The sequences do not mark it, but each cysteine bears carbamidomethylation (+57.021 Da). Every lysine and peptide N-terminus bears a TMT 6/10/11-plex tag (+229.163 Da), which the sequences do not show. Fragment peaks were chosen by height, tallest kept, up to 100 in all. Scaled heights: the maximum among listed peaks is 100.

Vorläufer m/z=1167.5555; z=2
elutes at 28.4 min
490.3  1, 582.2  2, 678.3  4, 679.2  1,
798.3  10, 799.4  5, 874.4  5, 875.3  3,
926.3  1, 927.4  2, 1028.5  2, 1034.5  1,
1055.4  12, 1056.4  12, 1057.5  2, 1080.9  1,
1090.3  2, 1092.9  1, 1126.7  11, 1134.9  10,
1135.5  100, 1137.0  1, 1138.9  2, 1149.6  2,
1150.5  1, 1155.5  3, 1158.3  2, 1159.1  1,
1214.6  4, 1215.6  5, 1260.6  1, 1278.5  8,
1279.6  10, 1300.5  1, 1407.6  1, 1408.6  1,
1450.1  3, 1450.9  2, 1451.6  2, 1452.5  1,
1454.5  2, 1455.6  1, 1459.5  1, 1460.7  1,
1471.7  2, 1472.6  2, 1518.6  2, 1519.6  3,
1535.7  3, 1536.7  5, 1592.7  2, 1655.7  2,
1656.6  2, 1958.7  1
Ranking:
1) HSQTDQ[+0.9840]EPM[+15.9949]CPVGMNK (prob. 0.45)
2) HSQTDQ[+0.9840]EP[+15.9949]MCPVGMNK (prob. 0.30)
3) HSQ[+0.9840]TDQEPM[+15.9949]CPVGMNK (prob. 0.10)
4) HSQTDQEPM[+15.9949]CPVGMNK with an M+1 precursor (prob. 0.05)
Taxon: Homo sapiens
Annotation, assuming the first:
678.3,y4+
874.4,y6+
1034.5,y7+
1278.5,y9+
1536.7,y11+
582.2,b3+
798.3,b5+
927.4,b6+
1056.4,b7+
1300.5,b9+
1656.6,b12+
1958.7,b15+
1518.6,y11-H2O+
1519.6,y11-NH3+
1135.5,b8-H2O+
679.2,y4+ isotope
799.4,b5+ isotope
875.3,y6+ isotope
1057.5,b7+ isotope

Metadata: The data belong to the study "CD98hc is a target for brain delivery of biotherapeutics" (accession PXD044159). Species: Homo sapiens. Enzyme: trypsin. Fragmentation was carried out by CID, with Orbitrap Fusion as the instrument. Fragment m/z values are accurate only to about 0.5.